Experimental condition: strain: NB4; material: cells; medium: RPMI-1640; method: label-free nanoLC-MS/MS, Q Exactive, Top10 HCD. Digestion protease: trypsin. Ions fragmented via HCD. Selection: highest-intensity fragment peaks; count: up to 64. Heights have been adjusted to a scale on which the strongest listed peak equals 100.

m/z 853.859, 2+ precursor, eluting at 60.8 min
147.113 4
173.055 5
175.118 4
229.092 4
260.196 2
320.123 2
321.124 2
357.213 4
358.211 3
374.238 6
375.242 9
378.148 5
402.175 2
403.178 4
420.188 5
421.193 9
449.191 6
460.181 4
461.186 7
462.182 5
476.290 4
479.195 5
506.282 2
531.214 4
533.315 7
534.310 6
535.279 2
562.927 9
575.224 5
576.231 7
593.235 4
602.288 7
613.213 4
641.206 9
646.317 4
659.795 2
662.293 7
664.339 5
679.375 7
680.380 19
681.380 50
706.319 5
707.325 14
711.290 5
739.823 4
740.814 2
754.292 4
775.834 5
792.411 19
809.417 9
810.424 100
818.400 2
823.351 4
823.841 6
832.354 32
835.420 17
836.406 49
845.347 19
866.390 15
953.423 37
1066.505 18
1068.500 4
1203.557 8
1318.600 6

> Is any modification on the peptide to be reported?
Yes, it has carbamylation on the N-terminus, carbamidomethylation on C3 and carbamidomethylation on C12.

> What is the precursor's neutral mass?
1705.703 Da [(m/z − 1.00728) × 2].

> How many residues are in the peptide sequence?
Length: 14 residues.

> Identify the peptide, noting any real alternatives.
(carb)-NAC(cam)DHLSGFNVC(cam)NR
Confidence: very strong, 99%

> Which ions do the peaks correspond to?
175.118 is y1+, 449.191 is y3+, 662.293 is y5+, 866.390 is y7+, 953.423 is y8+, 1066.505 is y9+, 1203.557 is y10+, 602.288 is y10++, 1318.600 is y11+, 659.795 is y11++, 739.823 is y12++, 229.092 is b2+, 641.206 is b5+, 754.292 is b6+, 613.213 is a5+, 845.347 is prec-NH3++

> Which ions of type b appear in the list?
b2, b5 and b6.